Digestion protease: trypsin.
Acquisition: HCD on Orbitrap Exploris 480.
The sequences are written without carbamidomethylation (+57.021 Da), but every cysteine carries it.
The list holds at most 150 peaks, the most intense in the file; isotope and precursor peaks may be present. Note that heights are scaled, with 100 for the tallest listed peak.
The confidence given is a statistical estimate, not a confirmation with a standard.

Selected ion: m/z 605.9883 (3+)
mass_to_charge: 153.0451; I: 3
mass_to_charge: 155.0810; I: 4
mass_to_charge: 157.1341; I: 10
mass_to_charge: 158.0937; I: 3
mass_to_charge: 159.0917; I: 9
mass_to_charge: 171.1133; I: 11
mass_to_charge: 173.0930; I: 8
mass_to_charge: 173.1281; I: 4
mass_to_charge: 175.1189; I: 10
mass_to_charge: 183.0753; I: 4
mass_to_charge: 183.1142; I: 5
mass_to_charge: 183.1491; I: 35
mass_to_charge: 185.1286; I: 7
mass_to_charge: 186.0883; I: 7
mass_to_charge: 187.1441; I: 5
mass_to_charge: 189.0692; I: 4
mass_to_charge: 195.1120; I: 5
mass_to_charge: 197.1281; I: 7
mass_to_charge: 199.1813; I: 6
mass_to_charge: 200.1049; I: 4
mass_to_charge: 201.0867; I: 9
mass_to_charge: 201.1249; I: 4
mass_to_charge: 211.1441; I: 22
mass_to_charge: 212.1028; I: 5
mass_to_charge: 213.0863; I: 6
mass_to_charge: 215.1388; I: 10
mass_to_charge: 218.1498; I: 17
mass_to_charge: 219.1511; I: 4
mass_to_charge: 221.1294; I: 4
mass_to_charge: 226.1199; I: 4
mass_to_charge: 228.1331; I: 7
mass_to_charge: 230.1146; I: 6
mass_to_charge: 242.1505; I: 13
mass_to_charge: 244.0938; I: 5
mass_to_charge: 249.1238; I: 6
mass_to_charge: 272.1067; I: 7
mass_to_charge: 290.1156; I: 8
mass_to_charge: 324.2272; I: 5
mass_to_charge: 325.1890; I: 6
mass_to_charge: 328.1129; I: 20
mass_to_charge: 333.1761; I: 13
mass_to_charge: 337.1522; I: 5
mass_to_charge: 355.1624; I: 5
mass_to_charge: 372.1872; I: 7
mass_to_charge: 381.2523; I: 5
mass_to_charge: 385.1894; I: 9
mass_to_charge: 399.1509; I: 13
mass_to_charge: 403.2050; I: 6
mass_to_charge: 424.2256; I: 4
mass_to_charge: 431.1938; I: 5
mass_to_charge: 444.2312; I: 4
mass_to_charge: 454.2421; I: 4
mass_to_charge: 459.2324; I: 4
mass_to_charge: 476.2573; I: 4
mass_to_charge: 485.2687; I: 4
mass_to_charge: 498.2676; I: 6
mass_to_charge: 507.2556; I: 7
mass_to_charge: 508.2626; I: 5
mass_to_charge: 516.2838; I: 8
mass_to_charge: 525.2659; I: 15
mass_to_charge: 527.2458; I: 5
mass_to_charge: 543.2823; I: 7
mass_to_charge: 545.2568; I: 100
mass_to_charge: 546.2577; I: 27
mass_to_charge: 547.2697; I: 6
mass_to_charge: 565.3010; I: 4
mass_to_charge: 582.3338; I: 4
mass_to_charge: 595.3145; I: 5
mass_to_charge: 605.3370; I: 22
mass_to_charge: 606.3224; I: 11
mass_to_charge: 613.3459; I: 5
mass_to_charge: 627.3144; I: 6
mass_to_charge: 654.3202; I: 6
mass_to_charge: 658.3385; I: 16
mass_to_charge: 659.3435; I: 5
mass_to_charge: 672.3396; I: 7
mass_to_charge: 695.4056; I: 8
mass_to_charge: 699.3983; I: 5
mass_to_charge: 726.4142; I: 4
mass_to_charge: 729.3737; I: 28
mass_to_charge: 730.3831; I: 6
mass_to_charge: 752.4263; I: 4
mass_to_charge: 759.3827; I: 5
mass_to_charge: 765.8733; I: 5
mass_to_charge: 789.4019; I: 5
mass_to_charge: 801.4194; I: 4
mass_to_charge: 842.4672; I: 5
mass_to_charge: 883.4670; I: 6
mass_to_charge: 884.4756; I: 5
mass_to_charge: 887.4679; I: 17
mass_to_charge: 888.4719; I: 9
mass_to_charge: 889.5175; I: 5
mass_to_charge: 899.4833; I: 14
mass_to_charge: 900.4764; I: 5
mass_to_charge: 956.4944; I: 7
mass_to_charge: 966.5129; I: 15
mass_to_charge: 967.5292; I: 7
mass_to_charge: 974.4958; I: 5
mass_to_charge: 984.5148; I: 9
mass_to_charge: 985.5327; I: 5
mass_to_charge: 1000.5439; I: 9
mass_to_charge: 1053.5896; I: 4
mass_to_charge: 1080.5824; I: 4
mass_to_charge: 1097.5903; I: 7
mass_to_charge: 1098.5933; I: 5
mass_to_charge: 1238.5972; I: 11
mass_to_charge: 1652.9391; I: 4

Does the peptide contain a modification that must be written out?
No modifications to list.

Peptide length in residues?
Residues: 17.

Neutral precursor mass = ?
Result 1814.943 Da; calc: (m/z − 1.00728) × 3.

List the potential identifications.
  EALQTFVQGLAIPDDAK	0.99

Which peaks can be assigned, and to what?
173.0930,a2
183.0753,b2-H2O
201.0867,b2
201.1249,y2-NH3
218.1498,y2
219.1511,y2 isotope
242.1505,internal GLA
328.1129,internal PDD
333.1761,y3
399.1509,internal PDDA
424.2256,b4-H2O
525.2659,b5-H2O
527.2458,y5-H2O
543.2823,b5
545.2568,y5
546.2577,y5 isotope
658.3385,y6
659.3435,y6 isotope
672.3396,b6-H2O
729.3737,y7
730.3831,y7 isotope
789.4019,b7
842.4672,y8
899.4833,y9
956.4944,b9-H2O
974.4958,b9